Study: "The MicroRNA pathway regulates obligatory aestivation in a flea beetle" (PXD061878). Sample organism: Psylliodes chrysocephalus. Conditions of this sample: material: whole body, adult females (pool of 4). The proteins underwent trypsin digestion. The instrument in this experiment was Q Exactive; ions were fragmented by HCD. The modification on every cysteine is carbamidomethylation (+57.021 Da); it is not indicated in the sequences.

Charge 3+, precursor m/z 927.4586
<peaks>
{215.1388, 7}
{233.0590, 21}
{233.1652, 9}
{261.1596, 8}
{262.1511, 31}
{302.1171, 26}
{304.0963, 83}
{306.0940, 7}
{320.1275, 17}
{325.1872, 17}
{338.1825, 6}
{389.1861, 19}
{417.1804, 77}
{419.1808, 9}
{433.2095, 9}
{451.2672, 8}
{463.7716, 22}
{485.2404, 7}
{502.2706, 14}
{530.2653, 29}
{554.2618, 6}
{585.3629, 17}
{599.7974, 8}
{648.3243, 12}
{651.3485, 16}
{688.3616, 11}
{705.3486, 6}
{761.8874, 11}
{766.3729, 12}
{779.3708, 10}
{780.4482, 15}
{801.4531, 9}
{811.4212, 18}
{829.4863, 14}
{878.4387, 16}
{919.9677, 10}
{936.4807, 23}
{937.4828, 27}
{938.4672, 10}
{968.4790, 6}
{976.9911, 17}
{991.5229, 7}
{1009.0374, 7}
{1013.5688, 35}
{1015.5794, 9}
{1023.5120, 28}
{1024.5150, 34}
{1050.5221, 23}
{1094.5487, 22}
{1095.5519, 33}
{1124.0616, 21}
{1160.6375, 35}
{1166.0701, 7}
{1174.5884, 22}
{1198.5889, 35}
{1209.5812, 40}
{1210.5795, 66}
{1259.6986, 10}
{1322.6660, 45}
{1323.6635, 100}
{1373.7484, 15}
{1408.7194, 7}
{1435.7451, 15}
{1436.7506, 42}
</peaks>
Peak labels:
688.3616 y6
801.4531 y7 +I
1015.5794 y9 +TI
919.9677 y17++
976.9911 y18++ +N
1050.5221 y19++ +F
1124.0616 y20++ +F
1174.5884 y21++ +T
320.1275 b3 +TSM
433.2095 b4 +L
968.4790 y18-NH3++
1166.0701 y21-NH3++
302.1171 b3-H2O
Best match: TSMLTFFNNTADDLGHTIINLQEGK (0.90)
Modified residues: none
Elemental formula: C121H190N32O41S
Monoisotopic mass: 2779.3487 Da
Precursor error: +1.9 ppm
Explained intensity: 14%
Bond coverage: 9 of 24
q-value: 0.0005
Organism: Psylliodes chrysocephalus